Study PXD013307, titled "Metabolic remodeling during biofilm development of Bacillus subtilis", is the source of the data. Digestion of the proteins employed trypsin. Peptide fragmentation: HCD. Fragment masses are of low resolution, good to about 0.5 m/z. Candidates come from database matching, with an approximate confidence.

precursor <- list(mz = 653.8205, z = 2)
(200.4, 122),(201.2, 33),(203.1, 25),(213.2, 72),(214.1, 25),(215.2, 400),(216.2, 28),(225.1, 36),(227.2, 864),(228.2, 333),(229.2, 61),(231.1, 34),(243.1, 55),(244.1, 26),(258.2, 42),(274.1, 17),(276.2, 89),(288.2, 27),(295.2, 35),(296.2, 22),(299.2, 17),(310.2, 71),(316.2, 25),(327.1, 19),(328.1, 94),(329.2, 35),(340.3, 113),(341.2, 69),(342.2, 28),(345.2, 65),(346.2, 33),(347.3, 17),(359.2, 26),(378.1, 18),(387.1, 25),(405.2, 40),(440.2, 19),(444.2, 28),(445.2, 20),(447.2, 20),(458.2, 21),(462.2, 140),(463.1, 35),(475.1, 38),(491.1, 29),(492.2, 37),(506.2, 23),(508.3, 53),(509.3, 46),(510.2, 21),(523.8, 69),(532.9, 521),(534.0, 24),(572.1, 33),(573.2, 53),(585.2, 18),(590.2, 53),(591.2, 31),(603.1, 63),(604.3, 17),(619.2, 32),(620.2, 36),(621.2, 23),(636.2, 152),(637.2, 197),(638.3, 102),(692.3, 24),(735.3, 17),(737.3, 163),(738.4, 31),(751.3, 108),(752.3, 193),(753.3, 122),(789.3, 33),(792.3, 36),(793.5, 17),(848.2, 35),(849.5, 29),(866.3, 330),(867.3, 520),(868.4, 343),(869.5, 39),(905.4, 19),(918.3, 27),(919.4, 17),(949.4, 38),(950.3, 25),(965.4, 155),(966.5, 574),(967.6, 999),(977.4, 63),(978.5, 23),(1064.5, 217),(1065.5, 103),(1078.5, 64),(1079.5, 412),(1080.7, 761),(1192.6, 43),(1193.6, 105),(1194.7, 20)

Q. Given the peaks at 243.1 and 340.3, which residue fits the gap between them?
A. It works out to 97.2, which fits proline (P) (residue mass 97.1).

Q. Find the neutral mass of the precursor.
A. That works out to 1305.626 Da: (m/z − 1.00728) × 2.

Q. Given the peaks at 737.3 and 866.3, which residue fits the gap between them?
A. The gap amounts to 129.0; the matching residue is glutamate (E) at residue mass 129.0.

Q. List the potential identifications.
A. {"ELPTEFQWEK": "confident"}

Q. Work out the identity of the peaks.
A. y7 967.6, y8++ 532.9, a2 215.2, y6 866.3, y8 1064.5, y5 737.3, y3 462.2, b3 340.3, y8 isotope 1065.5, y2 276.2, b2 243.1, y4 590.2, y4-NH3 573.2, y2-H2O 258.2, y7-H2O 949.4, b2-H2O 225.1, y3 isotope 463.1, y5 isotope 738.4, y3-H2O 444.2